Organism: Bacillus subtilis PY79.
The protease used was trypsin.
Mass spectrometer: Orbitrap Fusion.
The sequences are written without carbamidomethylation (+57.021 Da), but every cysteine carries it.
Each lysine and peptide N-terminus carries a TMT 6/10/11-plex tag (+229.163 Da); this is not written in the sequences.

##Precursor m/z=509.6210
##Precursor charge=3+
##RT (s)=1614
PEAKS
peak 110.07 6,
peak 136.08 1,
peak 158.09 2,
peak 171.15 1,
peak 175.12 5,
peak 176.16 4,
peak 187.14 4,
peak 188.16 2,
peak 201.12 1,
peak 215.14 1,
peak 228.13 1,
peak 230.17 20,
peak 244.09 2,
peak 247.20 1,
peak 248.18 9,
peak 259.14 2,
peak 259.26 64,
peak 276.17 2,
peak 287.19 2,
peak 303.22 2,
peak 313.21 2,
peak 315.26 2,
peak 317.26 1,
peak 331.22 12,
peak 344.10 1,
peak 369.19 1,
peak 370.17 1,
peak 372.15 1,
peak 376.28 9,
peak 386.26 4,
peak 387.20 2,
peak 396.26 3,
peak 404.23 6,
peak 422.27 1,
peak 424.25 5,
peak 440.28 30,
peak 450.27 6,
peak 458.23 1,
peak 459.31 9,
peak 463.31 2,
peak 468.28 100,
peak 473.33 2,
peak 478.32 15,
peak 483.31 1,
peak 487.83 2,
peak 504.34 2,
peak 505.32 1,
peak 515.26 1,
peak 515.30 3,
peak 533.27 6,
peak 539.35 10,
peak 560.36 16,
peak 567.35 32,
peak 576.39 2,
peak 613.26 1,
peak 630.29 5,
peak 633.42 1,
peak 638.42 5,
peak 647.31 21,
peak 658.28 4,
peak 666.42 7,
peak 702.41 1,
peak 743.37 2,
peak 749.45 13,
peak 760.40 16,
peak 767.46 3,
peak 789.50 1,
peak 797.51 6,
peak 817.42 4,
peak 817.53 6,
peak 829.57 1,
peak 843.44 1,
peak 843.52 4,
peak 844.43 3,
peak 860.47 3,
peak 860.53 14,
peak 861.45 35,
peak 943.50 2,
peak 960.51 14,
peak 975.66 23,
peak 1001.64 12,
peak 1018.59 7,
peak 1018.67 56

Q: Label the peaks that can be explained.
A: 175.12 [y1 +R], 276.17 [y2 +T], 404.23 [y3 +Q], 533.27 [y4 +E], 647.31 [y5 +N], 760.40 [y6 +L], 861.45 [y7 +T], 960.51 [y8 +V], 331.22 [b1 +T], 468.28 [b2 +H], 567.35 [b3 +V], 666.42 [b4 +V], 767.46 [b5 +T], 158.09 [y1-NH3], 259.14 [y2-NH3], 387.20 [y3-NH3], 515.26 [y4-H2O], 630.29 [y5-NH3], 743.37 [y6-NH3], 843.44 [y7-H2O], 844.43 [y7-NH3], 450.27 [b2-H2O], 749.45 [b5-H2O], 303.22 [a1], 440.28 [a2], 539.35 [a3], 638.42 [a4], 187.14 [int. TL-CO], 201.12 [int. VT], 215.14 [int. TL], 228.13 [int. LN], 244.09 [int. NE], 372.15 [int. NEQ], 458.23 [int. TLNE], 110.07 [immonium H], 230.17 [whole tag]

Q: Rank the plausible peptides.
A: THVVTLNEQTR
Reliability: high
Runners-up: -

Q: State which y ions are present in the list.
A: y1, y2, y3, y4, y5, y6, y7 and y8.

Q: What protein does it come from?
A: Glucosamine-6-phosphate deaminase 1 (nagB, O35000), residues 152 to 162.

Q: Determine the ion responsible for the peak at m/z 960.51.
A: m/z 960.51 is y8: the last 8 residues (VTLNEQTR), charge 1+.

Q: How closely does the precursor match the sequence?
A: The m/z should be 509.6211 in theory, so the error is -0.2 ppm.